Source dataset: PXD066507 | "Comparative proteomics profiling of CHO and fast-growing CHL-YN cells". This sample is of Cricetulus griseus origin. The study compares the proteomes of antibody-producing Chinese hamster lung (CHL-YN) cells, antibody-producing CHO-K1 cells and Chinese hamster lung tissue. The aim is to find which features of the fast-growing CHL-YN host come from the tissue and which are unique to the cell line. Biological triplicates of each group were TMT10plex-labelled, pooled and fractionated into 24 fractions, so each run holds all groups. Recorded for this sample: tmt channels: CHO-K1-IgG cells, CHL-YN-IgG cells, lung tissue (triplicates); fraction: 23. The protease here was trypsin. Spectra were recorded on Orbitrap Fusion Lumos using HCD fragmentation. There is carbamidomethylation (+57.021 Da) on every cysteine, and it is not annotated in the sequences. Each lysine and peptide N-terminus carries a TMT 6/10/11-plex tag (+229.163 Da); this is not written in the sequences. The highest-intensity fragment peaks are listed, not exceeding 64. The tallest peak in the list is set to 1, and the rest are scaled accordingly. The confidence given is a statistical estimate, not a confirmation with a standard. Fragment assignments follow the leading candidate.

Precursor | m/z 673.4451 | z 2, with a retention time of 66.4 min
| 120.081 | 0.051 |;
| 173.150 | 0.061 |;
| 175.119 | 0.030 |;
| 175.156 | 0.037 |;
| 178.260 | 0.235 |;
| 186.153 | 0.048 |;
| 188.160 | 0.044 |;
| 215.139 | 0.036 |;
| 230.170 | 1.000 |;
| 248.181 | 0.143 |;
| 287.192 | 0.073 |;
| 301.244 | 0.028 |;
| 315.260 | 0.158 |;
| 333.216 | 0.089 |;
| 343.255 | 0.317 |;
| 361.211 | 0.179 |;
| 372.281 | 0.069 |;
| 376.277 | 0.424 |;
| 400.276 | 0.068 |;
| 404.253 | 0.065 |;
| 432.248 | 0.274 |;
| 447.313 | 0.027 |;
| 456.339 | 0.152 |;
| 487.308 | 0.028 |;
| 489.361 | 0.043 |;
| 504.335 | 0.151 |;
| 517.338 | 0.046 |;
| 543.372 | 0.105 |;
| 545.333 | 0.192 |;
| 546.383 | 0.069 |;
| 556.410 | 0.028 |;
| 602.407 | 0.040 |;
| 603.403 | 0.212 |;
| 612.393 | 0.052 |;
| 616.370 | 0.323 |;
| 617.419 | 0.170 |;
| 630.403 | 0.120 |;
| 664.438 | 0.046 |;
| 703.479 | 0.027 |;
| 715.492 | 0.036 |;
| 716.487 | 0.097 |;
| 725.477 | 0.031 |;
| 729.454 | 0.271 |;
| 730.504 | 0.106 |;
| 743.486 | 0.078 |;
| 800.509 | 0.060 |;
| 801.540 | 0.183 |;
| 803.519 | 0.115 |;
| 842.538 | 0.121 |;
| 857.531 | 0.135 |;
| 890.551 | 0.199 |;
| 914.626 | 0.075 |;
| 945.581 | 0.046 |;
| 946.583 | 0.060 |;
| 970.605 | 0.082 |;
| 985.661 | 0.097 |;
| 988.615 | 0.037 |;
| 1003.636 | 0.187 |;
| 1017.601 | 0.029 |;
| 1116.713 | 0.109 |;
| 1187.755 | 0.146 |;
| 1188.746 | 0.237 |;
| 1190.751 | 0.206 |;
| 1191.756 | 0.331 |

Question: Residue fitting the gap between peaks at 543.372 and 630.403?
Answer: The peaks are 87.031 apart, matching serine (S) with residue mass 87.032.

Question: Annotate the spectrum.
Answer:
376.277	y1 +K
489.361	y2 +I
546.383	y3 +G
603.403	y4 +G
716.487	y5 +L
803.519	y6 +S
890.551	y7 +S
1003.636	y8 +L
343.255	b1 +L
456.339	b2 +L
543.372	b3 +S
630.403	b4 +S
743.486	b5 +L
800.509	b6 +G
857.531	b7 +G
612.393	b4-H2O
725.477	b5-H2O
315.260	a1
602.407	a4
715.492	a5
664.438	precursor-H2O²⁺
230.170	intact tag

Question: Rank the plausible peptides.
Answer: {"LLSSLGGIK": "99%"}
Probably co-isolated: MAIALLQK (2+, m/z 673.43): b2 432.248, y2 504.335, b3 545.333, b4 616.370, y3 617.419, b5 729.454, y4 730.504, y5 801.540, b6 842.538, y6 914.626, y7 985.661